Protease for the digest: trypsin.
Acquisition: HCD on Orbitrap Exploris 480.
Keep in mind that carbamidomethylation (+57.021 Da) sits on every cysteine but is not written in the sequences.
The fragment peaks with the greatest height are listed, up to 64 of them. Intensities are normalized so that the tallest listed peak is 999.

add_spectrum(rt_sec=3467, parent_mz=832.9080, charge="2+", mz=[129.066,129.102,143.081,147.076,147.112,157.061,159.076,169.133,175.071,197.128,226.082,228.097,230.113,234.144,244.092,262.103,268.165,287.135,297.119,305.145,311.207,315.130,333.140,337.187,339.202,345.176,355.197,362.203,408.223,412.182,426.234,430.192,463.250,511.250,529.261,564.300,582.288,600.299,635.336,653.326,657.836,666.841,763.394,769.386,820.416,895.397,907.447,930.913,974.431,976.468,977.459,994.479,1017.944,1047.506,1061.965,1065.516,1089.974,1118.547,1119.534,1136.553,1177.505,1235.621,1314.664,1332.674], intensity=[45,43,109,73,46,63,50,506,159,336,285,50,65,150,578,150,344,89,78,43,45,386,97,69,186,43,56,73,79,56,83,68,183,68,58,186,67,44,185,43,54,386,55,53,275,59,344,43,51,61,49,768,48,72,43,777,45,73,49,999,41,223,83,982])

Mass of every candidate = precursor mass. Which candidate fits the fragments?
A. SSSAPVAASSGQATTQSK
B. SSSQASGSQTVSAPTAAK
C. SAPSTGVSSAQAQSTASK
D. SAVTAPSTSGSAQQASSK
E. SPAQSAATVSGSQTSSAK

SSSAPVAASSGQATTQSK, choice A. The b and y ion matches total 21 for A, 3 for B, 6 for C, 3 for D and 1 for E.

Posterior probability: 99%
Annotated peaks: y1-H2O at 129.102, internal AA at 143.081, a2 at 147.076, y1 at 147.112, b2-H2O at 157.061, internal SA at 159.076, internal PV-CO at 169.133, b2 at 175.071, internal PV at 197.128, internal TQ at 230.113, y2 at 234.144, b3-H2O at 244.092, b3 at 262.103, internal APV at 268.165, a4 at 305.145, b4-H2O at 315.130, b4 at 333.140, internal APVA at 339.202, y3-NH3 at 345.176, internal SAPV at 355.197, y3 at 362.203, b5-H2O at 412.182, internal PVAAS at 426.234, b5 at 430.192, y4 at 463.250, b6-H2O at 511.250, b6 at 529.261, y5 at 564.300, b7-H2O at 582.288, b7 at 600.299, y6 at 635.336, b8-H2O at 653.326, y14-H2O++ at 657.836, y14++ at 666.841, y7 at 763.394, y8 at 820.416, y9 at 907.447, y10-H2O at 976.468, y10-NH3 at 977.459, y10 at 994.479, y11-H2O at 1047.506, y11 at 1065.516, y12-H2O at 1118.547, y12-NH3 at 1119.534, y12 at 1136.553, y13 at 1235.621, y14-H2O at 1314.664, y14 at 1332.674